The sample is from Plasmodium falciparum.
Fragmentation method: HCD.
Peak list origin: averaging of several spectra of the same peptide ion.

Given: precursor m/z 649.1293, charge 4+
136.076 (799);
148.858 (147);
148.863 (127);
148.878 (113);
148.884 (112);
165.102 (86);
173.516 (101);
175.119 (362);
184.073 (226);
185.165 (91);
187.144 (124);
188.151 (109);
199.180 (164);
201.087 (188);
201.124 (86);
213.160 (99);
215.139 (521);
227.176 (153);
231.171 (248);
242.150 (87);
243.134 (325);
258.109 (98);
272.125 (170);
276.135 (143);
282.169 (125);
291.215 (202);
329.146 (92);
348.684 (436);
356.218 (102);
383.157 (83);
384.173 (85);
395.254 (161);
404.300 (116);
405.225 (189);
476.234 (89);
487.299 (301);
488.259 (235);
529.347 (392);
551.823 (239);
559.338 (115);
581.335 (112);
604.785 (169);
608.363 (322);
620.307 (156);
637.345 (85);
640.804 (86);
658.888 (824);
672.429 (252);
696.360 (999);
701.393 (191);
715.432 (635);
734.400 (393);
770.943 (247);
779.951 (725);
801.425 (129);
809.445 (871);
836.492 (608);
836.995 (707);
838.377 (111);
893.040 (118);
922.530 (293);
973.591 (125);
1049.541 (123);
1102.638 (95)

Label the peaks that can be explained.
175.119  y1 +R
529.347  y4 +QLL
701.393  y6 +GD
973.591  y7 +K(itraq4)
487.299  y7²⁺
1102.638  y8 +E
551.823  y8²⁺
608.363  y9²⁺ +L
658.888  y10²⁺ +T
715.432  y11²⁺ +L
779.951  y12²⁺ +E
836.492  y13²⁺ +L
893.040  y14²⁺ +L
282.169  b1 +(itraq4)-H
395.254  b2 +L
581.335  b3 +W
696.360  b4 +D
348.684  b4²⁺
809.445  b5 +L
405.225  b5²⁺
922.530  b6 +L
770.943  y12-H2O²⁺
187.144  internal-LT-CO
199.180  internal-LL-CO
215.139  internal-LT
227.176  internal-LL
242.150  internal-QL
243.134  internal-LE
356.218  internal-LLE
836.995  y13²⁺+i

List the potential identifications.
(itraq4)-HLWDLLLELTLEK(itraq4)GDQLLR
Match probability: 0.99
Alternatives: none

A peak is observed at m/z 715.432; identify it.
Assignment for m/z 715.432: y11²⁺, i.e. the last 11 residues (LTLEKGDQLLR), charge 2+.

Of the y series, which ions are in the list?
y1, y4, y6, y7, y8, y9, y10, y11, y12, y13 and y14.

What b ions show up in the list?
b1, b2, b3, b4, b5 and b6.